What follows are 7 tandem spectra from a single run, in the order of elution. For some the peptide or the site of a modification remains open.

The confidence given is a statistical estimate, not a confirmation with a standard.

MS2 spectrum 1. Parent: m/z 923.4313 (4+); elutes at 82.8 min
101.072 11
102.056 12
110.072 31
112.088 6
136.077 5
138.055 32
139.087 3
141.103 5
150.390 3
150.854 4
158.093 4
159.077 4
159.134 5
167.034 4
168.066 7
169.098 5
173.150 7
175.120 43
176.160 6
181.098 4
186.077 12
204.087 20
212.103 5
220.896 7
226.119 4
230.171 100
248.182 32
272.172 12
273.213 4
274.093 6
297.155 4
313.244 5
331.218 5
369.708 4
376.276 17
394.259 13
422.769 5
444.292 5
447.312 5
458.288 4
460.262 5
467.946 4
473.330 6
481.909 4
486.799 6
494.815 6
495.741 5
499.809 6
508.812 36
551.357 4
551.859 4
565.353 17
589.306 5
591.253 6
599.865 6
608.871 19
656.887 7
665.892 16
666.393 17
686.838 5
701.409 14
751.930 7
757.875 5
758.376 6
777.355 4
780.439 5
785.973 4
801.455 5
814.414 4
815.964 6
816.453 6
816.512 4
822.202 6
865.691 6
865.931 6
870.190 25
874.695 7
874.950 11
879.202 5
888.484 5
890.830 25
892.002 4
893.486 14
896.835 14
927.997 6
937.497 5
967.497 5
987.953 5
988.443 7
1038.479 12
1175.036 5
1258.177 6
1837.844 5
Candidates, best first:
1) [TMT6plex]-K[TMT6plex]AEGATLSNATGAVESTSQAGDRGSVS[Phospho]S[Phospho]YDR (10%)
2) [TMT6plex]-K[TMT6plex]AEGATLSNATGAVESTSQAGDRGS[Phospho]VS[Phospho]SYDR (5%)
3) [TMT6plex]-K[TMT6plex]AEGATLSNATGAVESTSQAGDRGS[Phospho]VSS[Phospho]YDR (5%)
4) [TMT6plex]-K[TMT6plex]AEGATLSNATGAVESTS[Phospho]QAGDRGSVS[Phospho]SYDR (5%)
Localization is not certain.
Labelled peaks (first sequence): y1+ 175.120 | b3++ 394.259 | b4++ 422.769 | b5++ 458.288 | b6++ 508.812 | b7++ 565.353 | b8++ 608.871 | b9++ 665.892 | b10++ 701.409 | b11++ 751.930 | b12++ 780.439 | b13++ 815.964 | y1-NH3+ 158.093 | b6-H2O++ 499.809 | b8-H2O++ 599.865 | b9-H2O++ 656.887 | immonium Q 101.072 | immonium E 102.056 | immonium R-NH3 112.088 | immonium Y 136.077 | whole tag 230.171 | b9++ iso1 666.393

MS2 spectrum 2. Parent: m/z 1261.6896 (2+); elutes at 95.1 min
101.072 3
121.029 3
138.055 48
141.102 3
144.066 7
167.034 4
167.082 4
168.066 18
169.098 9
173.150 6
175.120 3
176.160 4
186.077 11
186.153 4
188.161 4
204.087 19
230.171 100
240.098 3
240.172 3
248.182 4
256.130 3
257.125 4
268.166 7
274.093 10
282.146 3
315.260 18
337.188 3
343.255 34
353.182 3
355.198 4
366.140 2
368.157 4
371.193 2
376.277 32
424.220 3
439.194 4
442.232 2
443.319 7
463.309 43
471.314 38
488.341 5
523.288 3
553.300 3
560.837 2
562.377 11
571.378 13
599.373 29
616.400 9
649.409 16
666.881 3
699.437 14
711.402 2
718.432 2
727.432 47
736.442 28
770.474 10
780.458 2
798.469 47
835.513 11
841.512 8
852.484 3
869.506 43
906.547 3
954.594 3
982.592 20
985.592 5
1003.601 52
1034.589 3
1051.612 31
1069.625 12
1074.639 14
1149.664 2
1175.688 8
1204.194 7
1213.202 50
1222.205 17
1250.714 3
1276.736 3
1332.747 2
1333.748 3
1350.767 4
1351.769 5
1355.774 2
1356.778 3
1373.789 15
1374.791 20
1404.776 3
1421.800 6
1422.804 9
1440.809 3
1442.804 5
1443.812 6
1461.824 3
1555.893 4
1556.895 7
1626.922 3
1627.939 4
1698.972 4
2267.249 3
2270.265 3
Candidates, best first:
1) [TMT6plex]-LQQQAALS[Phospho]PTTAPAVSSVSK[TMT6plex] (99%)
Labelled peaks: y1+ 376.277 | y2+ 463.309 | y3+ 562.377 | y4+ 649.409 | y5+ 736.442 | y6+ 835.513 | y7+ 906.547 | y8+ 1003.601 | y9+ 1074.639 | y10+ 1175.688 | y11+ 1276.736 | y12+ 1373.789 | b1+ 343.255 | b2+ 471.314 | b3+ 599.373 | b4+ 727.432 | b5+ 798.469 | b6+ 869.506 | b7+ 982.592 | y5-H2O+ 718.432 | y8-H2O+ 985.592 | y12-H2O+ 1355.774 | y13-H3PO4+ 1442.804 | y14-H3PO4+ 1555.893 | y15-H3PO4+ 1626.922 | b5-H2O+ 780.458 | b6-NH3+ 852.484 | b8-H3PO4+ 1051.612 | b11-H3PO4+ 1350.767 | b12-H3PO4+ 1421.800 | a1+ 315.260 | a2+ 443.319 | a3+ 571.378 | a4+ 699.437 | a5+ 770.474 | a6+ 841.512 | a7+ 954.594 | internal-AP-CO 141.102 | internal-AP 169.098 | internal-QQ 257.125 | internal-PAV 268.166 | internal-PAVS 355.198 | internal-PTTA 371.193 | internal-PAVSS 442.232 | immonium Q 101.072 | whole tag 230.171 | b11-H3PO4+ iso1 1351.769 | y12-H2O+ iso1 1356.778 | y12+ iso1 1374.791 | b12-H3PO4+ iso1 1422.804 | y13-H3PO4+ iso1 1443.812 | y14-H3PO4+ iso1 1556.895 | y15-H3PO4+ iso1 1627.939

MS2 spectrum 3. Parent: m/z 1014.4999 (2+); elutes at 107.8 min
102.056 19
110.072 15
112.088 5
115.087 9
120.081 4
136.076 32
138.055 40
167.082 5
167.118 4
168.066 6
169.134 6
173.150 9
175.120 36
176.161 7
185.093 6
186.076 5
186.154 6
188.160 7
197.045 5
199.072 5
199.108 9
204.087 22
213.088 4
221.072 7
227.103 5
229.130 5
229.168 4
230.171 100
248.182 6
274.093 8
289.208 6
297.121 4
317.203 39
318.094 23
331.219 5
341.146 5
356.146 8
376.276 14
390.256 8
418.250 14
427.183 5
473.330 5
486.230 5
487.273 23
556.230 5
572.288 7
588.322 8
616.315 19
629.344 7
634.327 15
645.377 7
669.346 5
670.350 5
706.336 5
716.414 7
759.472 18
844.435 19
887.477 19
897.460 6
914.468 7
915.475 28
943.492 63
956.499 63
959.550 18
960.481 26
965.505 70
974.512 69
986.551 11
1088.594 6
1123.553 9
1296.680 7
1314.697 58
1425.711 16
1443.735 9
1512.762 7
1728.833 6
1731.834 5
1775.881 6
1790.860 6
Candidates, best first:
1) [TMT6plex]-STS[Phospho]EPEEAELSLSLAR (99%)
Labelled peaks: y1+ 175.120 | y7+ 759.472 | y9+ 959.550 | y10+ 1088.594 | y12+ 1314.697 | y13+ 1443.735 | b1+ 317.203 | b2+ 418.250 | y2-NH3+ 229.130 | y12-H2O+ 1296.680 | y13-H2O+ 1425.711 | y14-H3PO4+ 1512.762 | b3-H3PO4+ 487.273 | b4-H3PO4+ 616.315 | a1+ 289.208 | a2+ 390.256 | precursor-H3PO4++ 965.505 | internal-EPE 356.146 | internal-PEEA 427.183 | immonium E 102.056 | immonium R-NH3 112.088 | whole tag 230.171

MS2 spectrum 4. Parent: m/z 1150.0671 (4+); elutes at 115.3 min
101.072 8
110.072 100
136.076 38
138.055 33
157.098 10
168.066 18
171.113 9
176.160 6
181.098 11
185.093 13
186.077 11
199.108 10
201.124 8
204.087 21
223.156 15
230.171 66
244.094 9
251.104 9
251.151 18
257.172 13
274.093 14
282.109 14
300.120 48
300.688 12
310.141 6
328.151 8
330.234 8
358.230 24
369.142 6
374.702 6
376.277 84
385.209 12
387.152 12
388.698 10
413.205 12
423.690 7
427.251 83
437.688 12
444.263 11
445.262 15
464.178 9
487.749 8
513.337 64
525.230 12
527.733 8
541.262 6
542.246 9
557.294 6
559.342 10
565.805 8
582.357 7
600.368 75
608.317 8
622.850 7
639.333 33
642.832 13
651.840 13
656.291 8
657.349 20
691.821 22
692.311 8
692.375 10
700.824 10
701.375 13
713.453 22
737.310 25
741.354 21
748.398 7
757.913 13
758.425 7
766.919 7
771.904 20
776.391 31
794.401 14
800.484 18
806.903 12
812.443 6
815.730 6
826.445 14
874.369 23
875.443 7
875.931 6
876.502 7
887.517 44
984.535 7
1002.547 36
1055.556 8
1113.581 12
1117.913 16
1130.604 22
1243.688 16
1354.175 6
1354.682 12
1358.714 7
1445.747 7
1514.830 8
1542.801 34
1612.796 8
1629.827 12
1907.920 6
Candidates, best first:
1) [TMT6plex]-QS[Phospho]PDHPTLGASVLHITENGPTEVDYSPSDIQDSSLSHK[TMT6plex] (99%)
Labelled peaks: y1+ 376.277 | y2+ 513.337 | y2++ 257.172 | y3+ 600.368 | y3++ 300.688 | y4+ 713.453 | y5+ 800.484 | y6+ 887.517 | y6++ 444.263 | y7+ 1002.547 | y8+ 1130.604 | y8++ 565.805 | y9+ 1243.688 | y10+ 1358.714 | y11+ 1445.747 | y12+ 1542.801 | y12++ 771.904 | y13+ 1629.827 | y15+ 1907.920 | b1+ 358.230 | b2+ 525.230 | b4+ 737.310 | b5+ 874.369 | b5++ 437.688 | b11++ 700.824 | b13+ 1612.796 | b13++ 806.903 | y3-H2O+ 582.357 | y7-H2O+ 984.535 | y8-NH3+ 1113.581 | y8-NH3++ 557.294 | b2-H3PO4+ 427.251 | b4-H3PO4+ 639.333 | b5-H3PO4+ 776.391 | b5-H3PO4++ 388.698 | b7-H3PO4++ 487.749 | b7-H2O++ 527.733 | b10-H3PO4++ 608.317 | b11-H3PO4++ 651.840 | b11-H2O++ 691.821 | b11-NH3++ 692.311 | b12-H3PO4++ 701.375 | b12-H2O++ 741.354 | b13-H3PO4+ 1514.830 | b13-H3PO4++ 757.913 | b14-H3PO4++ 826.445 | b24-H3PO4++ 1354.175 | a1+ 330.234 | internal-SP-CO 157.098 | internal-LG 171.113 | internal-PT-H2O 181.098 | internal-SP 185.093 | internal-PT 199.108 | internal-SL 201.124 | internal-LH-CO 223.156 | internal-EN 244.094 | internal-YS 251.104 | internal-LH 251.151 | internal-PSD-H2O 282.109 | internal-PSD 300.120 | internal-PTE-H2O 310.141 | internal-PTE 328.151 | internal-SPSD 387.152 | internal-PSDI 413.205 | internal-PSDIQ 541.262 | internal-PTEVD 542.246 | internal-PSDIQD 656.291 | immonium Q 101.072 | immonium H 110.072 | immonium Y 136.076 | whole tag 230.171 | b24-H3PO4++ iso1 1354.682

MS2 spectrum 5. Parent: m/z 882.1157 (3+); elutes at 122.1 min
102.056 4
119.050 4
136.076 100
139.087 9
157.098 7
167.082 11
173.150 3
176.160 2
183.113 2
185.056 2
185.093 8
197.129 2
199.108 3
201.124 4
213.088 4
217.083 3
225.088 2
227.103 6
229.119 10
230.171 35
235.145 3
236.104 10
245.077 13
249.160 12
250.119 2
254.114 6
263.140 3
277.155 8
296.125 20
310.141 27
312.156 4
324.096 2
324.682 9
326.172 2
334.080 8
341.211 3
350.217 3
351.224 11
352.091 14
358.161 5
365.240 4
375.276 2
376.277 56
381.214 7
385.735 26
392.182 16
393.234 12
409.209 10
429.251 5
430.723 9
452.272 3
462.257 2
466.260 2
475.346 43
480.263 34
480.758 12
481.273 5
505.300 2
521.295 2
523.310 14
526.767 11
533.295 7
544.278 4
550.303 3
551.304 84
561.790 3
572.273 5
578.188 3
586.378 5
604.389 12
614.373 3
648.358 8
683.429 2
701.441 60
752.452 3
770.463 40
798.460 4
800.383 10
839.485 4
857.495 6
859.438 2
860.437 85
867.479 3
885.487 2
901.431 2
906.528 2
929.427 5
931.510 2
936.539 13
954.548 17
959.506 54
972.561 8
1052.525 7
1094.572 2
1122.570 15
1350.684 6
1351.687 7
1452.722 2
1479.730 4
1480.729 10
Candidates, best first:
1) [TMT6plex]-YSAPPDVYLDEIPSS[Phospho]PEVK[TMT6plex] (98%)
Labelled peaks: y1+ 376.277 | y2+ 475.346 | y3+ 604.389 | y4+ 701.441 | y4++ 351.224 | y7+ 1052.525 | y7++ 526.767 | b1+ 393.234 | b2+ 480.263 | b3+ 551.304 | b4+ 648.358 | b6+ 860.437 | b7+ 959.506 | b8+ 1122.570 | b10+ 1350.684 | b11+ 1479.730 | y3-H2O+ 586.378 | y4-H2O+ 683.429 | y5-H3PO4+ 770.463 | y5-H3PO4++ 385.735 | y6-H3PO4+ 857.495 | y6-H3PO4++ 429.251 | y7-H3PO4+ 954.548 | b2-H2O+ 462.257 | b3-H2O+ 533.295 | a1+ 365.240 | a2+ 452.272 | a3+ 523.310 | a7+ 931.510 | a8+ 1094.572 | internal-PS-CO 157.098 | internal-PS-H2O 167.082 | internal-PS 185.093 | internal-PE-CO 199.108 | internal-LD-CO 201.124 | internal-PD 213.088 | internal-DE-CO 217.083 | internal-PE 227.103 | internal-LD 229.119 | internal-VY-CO 235.145 | internal-DE 245.077 | internal-YL-CO 249.160 | internal-VY 263.140 | internal-YL 277.155 | internal-PPD 310.141 | internal-PDV 312.156 | internal-PEV 326.172 | internal-PSS[Phospho]-H2O 334.080 | internal-PSS[Phospho] 352.091 | internal-LDE 358.161 | internal-YLD 392.182 | internal-PPDV 409.209 | internal-PPDVY 572.273 | internal-PSS[Phospho]PE 578.188 | immonium E 102.056 | immonium Y 136.076 | whole tag 230.171 | b10+ iso1 1351.687

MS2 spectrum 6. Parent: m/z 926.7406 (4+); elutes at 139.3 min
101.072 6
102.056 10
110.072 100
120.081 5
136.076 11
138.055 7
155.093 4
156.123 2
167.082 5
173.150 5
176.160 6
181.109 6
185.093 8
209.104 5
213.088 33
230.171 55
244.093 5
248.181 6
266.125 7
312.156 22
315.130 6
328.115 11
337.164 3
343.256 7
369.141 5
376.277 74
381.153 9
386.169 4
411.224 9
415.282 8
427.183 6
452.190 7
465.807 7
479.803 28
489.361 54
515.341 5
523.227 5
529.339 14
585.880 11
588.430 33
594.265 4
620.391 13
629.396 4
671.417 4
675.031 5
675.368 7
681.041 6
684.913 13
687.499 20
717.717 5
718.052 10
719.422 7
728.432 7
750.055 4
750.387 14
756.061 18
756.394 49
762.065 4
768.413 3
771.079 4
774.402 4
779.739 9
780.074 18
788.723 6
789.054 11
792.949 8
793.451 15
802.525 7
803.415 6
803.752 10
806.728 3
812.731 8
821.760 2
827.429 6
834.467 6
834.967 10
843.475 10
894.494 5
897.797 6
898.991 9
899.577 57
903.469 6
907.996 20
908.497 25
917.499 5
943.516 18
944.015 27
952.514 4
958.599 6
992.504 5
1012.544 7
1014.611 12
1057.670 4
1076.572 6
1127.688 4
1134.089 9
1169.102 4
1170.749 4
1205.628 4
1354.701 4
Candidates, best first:
1) [TMT6plex]-IK[TMT6plex]EEVLS[Phospho]ESETEAHQDAAALDPDVVIK[TMT6plex] (98%)
Labelled peaks: y1+ 376.277 | y2+ 489.361 | y3+ 588.430 | y4+ 687.499 | y5+ 802.525 | y6+ 899.577 | y7+ 1014.611 | y8+ 1127.688 | y18+++ 717.717 | b1+ 343.256 | b3++ 415.282 | b4+ 958.599 | b4++ 479.803 | b5+ 1057.670 | b5++ 529.339 | b6+ 1170.749 | b6++ 585.880 | b13++ 992.504 | b16+++ 788.723 | b7-H3PO4++ 620.391 | b8-H3PO4++ 684.913 | b9-H3PO4++ 728.432 | b9-H2O++ 768.413 | b10-H3PO4++ 792.949 | b11-H3PO4++ 843.475 | b12-H3PO4++ 907.996 | b13-H3PO4++ 943.516 | b17-H3PO4++ 1169.102 | internal-AH-CO 181.109 | internal-DP-CO 185.093 | internal-AH 209.104 | internal-DP 213.088 | internal-QD 244.093 | internal-HQ 266.125 | internal-PDV 312.156 | internal-QDA 315.130 | internal-DPD 328.115 | internal-AHQ 337.164 | internal-HQD 381.153 | internal-QDAA 386.169 | internal-PDVV 411.224 | internal-DPDV 427.183 | internal-AHQD 452.190 | immonium Q 101.072 | immonium E 102.056 | immonium H 110.072 | whole tag 230.171 | y18+++ iso1 718.052 | b16+++ iso1 789.054 | b10-H3PO4++ iso1 793.451 | b12-H3PO4++ iso1 908.497 | b13-H3PO4++ iso1 944.015

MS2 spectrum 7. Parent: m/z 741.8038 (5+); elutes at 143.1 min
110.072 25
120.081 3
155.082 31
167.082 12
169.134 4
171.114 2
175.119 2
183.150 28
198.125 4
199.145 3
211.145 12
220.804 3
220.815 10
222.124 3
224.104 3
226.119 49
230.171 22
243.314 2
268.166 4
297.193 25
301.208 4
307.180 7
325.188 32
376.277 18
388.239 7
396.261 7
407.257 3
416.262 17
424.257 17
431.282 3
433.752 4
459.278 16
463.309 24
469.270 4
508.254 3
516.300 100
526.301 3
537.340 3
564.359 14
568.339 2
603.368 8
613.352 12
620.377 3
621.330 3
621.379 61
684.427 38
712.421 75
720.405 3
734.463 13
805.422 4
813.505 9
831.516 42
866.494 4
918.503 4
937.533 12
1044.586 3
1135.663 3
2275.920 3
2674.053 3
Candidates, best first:
1) [TMT6plex]-ASAGPVPGAVVIAEGLHPSLPS[Phospho]PTGNSTPLGTSK[TMT6plex] (35%)
2) [TMT6plex]-ASAGPVPGAVVIAEGLHPSLPSPTGNST[Phospho]PLGTSK[TMT6plex] (20%)
3) [TMT6plex]-ASAGPVPGAVVIAEGLHPSLPSPTGNS[Phospho]TPLGTSK[TMT6plex] (15%)
4) [TMT6plex]-ASAGPVPGAVVIAEGLHPS[Phospho]LPSPTGNSTPLGTSK[TMT6plex] (10%)
Localization is not certain.
Labelled peaks (first sequence): y1+ 376.277 | y2+ 463.309 | y3+ 564.359 | y4+ 621.379 | y5+ 734.463 | y6+ 831.516 | y6++ 416.262 | b1+ 301.208 | b2+ 388.239 | b3+ 459.278 | b4+ 516.300 | b5+ 613.352 | b6+ 712.421 | b8+ 866.494 | b9+ 937.533 | b11+ 1135.663 | y4-H2O+ 603.368 | y6-H2O+ 813.505 | y6-H2O++ 407.257 | a3+ 431.282 | a6+ 684.427 | internal-GP 155.082 | internal-AV 171.114 | internal-LP-CO 183.150 | internal-VV 199.145 | internal-LP 211.145 | internal-AGP 226.119 | internal-PLG 268.166 | internal-AGPV 325.188 | internal-PGAVV 424.257 | internal-PGAVVI 537.340 | immonium H 110.072 | whole tag 230.171

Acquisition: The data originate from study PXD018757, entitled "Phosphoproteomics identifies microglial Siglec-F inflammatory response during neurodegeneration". Sample from Mus musculus. The sample: method: TMT labelled, phosphopeptide enrichment, LC-MS/MS. The protease here was trypsin. Peptides were fragmented with HCD.